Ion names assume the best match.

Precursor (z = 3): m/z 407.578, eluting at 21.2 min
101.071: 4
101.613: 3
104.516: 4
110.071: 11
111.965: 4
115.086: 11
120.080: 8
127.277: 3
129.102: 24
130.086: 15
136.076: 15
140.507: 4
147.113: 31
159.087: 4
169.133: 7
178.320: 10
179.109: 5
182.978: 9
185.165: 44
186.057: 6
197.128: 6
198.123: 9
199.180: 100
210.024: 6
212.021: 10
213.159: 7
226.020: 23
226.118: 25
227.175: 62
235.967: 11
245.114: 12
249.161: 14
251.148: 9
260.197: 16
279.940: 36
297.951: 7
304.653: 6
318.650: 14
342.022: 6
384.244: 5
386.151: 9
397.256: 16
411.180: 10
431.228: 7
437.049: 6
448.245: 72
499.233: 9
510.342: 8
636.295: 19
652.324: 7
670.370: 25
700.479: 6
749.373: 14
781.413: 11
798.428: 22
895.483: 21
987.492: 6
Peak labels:
y1 147.11
y2 260.20
y3 397.26
y4 510.34
y5 670.37
y6 798.43
y7 895.48
y7^2+ 448.25
b2 227.18
y1-18 129.10
y1-17 130.09
a2 199.18
internal-VP-28 169.13
internal-LV-28 185.17
internal-VP 197.13
internal-PQ-28 198.12
internal-LV 213.16
internal-PQ 226.12
internal-IH 251.15
internal-PQC[Carbamidomethyl] 386.15
internal-C[Carbamidomethyl]IH 411.18
internal-PQC[Carbamidomethyl]I 499.23
internal-PQC[Carbamidomethyl]IH 636.30
internal-PQC[Carbamidomethyl]IHL 749.37
Q immonium 101.07
H immonium 110.07
What it could be:
  LLVPQC[Carbamidomethyl]IHLK (very high)
PTMs: carbamidomethylation on C6 | Share of listed intensity explained: 68% | Cleavages seen: 8 of 9 | Observed mass: 1219.712 Da | Order taken from the database: none

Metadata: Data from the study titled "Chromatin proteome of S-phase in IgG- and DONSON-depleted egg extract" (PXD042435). The sample was taken from Xenopus laevis. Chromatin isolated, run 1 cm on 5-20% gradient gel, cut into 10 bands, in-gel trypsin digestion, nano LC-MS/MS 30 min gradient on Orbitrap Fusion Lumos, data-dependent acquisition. The protein sample was treated with trypsin for digestion. Acquisition instrument: Orbitrap Fusion Lumos.